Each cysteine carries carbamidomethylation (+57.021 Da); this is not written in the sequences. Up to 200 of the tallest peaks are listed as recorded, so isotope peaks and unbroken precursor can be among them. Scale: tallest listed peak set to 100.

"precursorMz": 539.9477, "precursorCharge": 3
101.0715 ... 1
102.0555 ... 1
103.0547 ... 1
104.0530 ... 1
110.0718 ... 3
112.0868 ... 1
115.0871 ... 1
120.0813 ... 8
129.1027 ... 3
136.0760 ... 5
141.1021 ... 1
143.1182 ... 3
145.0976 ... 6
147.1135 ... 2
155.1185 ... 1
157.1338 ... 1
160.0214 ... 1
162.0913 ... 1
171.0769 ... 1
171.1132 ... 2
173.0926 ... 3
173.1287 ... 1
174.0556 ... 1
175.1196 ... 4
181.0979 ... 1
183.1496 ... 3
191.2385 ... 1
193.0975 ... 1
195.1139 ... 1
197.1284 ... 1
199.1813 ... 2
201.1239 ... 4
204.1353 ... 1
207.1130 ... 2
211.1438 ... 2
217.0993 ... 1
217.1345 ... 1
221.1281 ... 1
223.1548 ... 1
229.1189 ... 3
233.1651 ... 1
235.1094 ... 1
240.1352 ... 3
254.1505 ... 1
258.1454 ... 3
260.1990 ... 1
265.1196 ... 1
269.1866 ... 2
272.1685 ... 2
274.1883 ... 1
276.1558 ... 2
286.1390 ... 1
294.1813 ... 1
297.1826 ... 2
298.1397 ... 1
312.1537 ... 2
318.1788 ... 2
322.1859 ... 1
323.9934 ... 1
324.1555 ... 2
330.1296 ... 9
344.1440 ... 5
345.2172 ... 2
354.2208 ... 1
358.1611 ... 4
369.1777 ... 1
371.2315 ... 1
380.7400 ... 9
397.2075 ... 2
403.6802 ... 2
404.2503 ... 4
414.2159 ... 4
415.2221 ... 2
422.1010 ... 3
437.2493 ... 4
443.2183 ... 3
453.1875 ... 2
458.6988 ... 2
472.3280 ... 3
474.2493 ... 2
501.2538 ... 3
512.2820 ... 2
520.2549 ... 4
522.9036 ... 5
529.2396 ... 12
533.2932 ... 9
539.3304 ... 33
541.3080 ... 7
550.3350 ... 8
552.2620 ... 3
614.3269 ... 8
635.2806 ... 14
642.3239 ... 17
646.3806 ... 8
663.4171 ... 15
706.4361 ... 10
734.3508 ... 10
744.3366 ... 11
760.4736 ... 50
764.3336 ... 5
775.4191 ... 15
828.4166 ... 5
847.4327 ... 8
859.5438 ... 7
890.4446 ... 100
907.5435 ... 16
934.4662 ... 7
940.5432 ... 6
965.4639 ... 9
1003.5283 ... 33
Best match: TAVDDLIDEIEKEK
Conf.: 0.99
Elemental formula: C69H116N16O28 | Theoretical neutral mass: 1616.8145 Da | Mass error: +4.2 ppm | Share of listed intensity explained: 35% | Bonds covered: 9 of 13 | Protein match: Putative transmembrane protein (BN1205_054690, B6KTN9) | Measured neutral mass: 1616.821 Da
Fragment assignments: 102.0555 immonium E | 129.1027 y1-H2O | 145.0976 a2 | 147.1135 y1 | 173.0926 b2 | 254.1505 b3-H2O | 258.1454 y2-H2O | 276.1558 y2 | 286.1390 AVD internal | 330.1296 VDD internal | 344.1440 DDL internal | 358.1611 IDE internal | 369.1777 b4-H2O | 371.2315 IEK internal | 404.2503 y3 | 533.2932 y4 | 646.3806 y5 | 775.4191 y6 | 890.4446 y7 | 1003.5283 y8

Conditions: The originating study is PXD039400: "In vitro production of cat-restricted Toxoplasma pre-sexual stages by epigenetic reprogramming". Species in the dataset: Homo sapiens and Toxoplasma gondii RH. Sample conditions: strain: RH AP2XII-1 mAID / AP2XI-2 mAID; material: infected human foreskin fibroblast cells; genotype: AP2XII-1 and AP2XI-2 conditional double knockdown (auxin-inducible degron); treatment: indole-3-acetic acid (AP2 depletion); time: 48 h; medium: DMEM with 10% fetal bovine serum. Proteins were digested with trypsin. The spectra were recorded on Q Exactive HF.